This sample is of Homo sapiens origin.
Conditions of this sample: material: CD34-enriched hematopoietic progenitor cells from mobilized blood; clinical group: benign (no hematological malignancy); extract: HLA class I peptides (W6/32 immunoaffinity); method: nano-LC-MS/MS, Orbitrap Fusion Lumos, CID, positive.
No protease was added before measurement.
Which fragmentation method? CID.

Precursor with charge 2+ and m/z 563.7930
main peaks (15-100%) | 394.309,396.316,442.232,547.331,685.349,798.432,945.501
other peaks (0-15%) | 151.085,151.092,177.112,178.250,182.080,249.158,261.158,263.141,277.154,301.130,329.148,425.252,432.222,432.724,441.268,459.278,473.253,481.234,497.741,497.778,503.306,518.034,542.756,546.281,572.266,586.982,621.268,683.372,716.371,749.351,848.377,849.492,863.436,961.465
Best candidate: SEVQQILFY - 0.80 or TAVADNLLFY - 0.15
More than one peptide fits the precursor and some of the fragments.
Observed mass: 1125.571 Da
Peak labels for the first candidate: y1 (182.080); y2 (329.148); y3 (442.232); y5 (683.372); b5 (572.266); b6 (685.349); b7 (798.432); b8 (945.501)